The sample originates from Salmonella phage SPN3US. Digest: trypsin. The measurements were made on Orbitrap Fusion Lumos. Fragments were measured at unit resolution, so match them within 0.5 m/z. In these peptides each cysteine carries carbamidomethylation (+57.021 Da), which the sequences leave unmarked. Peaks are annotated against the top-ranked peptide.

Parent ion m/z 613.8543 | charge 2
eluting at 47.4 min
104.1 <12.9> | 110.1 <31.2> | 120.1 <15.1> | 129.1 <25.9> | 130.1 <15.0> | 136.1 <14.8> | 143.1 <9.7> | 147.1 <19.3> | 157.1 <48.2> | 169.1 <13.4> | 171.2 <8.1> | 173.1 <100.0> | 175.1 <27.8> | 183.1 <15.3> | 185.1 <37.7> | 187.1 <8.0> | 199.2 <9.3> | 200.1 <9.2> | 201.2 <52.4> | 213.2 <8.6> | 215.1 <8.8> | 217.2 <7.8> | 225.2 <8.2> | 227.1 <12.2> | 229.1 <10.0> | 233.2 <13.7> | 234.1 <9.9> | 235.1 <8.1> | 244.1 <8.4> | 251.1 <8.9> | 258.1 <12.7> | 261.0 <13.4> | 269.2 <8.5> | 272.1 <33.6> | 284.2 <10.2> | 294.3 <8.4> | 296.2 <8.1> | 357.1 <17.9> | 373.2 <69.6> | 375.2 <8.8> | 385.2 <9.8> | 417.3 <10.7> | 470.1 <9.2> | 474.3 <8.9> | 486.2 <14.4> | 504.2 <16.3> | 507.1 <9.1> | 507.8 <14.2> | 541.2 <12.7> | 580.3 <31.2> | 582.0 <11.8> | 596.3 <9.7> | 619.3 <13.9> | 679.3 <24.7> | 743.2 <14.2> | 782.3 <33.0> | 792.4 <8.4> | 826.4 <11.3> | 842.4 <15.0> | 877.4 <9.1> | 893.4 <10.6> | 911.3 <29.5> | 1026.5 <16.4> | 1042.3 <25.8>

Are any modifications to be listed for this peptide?
No modification to report.

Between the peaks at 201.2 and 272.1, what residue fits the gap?
Gap: 70.9 | Match: alanine (A) | Residue mass: 71.0

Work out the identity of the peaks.
147.1 = y1 | 373.2 = y3 | 486.2 = y4 | 743.2 = y6 | 842.4 = y7 | 1026.5 = y9 | 201.2 = b2 | 272.1 = b3 | 385.2 = b4 | 129.1 = y1-18 | 258.1 = y2-18 | 183.1 = b2-18 | 173.1 = a2 | 244.1 = a3 | 357.1 = a4

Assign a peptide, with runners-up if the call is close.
{"TVALVEQIPEK": "99%"}

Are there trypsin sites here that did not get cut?
Missed sites: 0.

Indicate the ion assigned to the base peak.
The signal at m/z 173.1 corresponds to a2, namely the first 2 residues (TV), charge 1+, minus CO.

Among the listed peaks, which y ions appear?
y1, y3, y4, y6, y7 and y9.